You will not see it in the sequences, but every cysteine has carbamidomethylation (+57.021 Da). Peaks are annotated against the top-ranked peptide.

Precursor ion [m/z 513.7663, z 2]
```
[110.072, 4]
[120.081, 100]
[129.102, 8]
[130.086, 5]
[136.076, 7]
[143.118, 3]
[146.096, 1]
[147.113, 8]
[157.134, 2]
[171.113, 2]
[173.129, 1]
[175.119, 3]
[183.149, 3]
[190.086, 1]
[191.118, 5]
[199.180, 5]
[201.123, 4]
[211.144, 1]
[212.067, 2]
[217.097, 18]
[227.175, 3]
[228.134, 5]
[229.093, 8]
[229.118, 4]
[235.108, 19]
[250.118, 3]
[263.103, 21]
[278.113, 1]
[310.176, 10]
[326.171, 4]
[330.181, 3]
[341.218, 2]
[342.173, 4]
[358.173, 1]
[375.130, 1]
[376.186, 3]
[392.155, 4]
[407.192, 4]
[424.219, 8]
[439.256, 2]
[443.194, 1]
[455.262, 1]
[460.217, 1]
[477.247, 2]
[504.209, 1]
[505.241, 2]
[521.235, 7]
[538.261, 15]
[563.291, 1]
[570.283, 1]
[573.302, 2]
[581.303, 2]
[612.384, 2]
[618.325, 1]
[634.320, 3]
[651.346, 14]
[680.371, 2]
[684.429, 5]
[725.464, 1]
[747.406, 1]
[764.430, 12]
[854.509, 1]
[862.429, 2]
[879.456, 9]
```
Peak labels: 147.113 is y1+, 310.176 is y2+, 424.219 is y3+, 538.261 is y4+, 651.346 is y5+, 764.430 is y6+, 879.456 is y7+, 263.103 is b2+, 376.186 is b3+, 129.102 is y1-H2O+, 130.086 is y1-NH3+, 407.192 is y3-NH3+, 521.235 is y4-NH3+, 634.320 is y5-NH3+, 747.406 is y6-NH3+, 862.429 is y7-NH3+, 358.173 is b3-H2O+, 235.108 is a2+, 199.180 is internal LL-CO, 201.123 is internal DL-CO, 227.175 is internal LL, 228.134 is internal LN, 229.093 is internal NN, 229.118 is internal DL, 250.118 is internal NY-CO, 278.113 is internal NY, 341.218 is internal LLN, 392.155 is internal NNY, 455.262 is internal LLNN, 505.241 is internal LNNY, 120.081 is imm(F), 136.076 is imm(Y)
Candidate peptides: {"FDLLNNYK": "99%"}
Modified residues: none
Calculated mass: 1025.5182 Da
Precursor mass error: -0.1 ppm
Protein: CD2 antigen cytoplasmic tail-binding protein 2 homolog (LOC118274300, A0A2H1VR29)
Residues: 141-148
Protein's organism: Spodoptera frugiperda
Measured neutral mass: 1025.518 Da
Order taken from the database: none

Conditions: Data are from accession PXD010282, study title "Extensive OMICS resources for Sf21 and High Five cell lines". Species in the dataset: Spodoptera frugiperda and Trichoplusia ni. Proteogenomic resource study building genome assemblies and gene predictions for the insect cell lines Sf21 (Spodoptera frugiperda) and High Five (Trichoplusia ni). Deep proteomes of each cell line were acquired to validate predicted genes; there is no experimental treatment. Conditions of this sample: strain: Sf21; material: cells; extract: tryptic peptides, high pH reversed-phase prefractionated; method: MaxQuant Andromeda peak list, HCD FTMS. Proteins were digested with trypsin. Peaks come from MaxQuant's processed lists, in which most multiply charged fragments are given as 1+.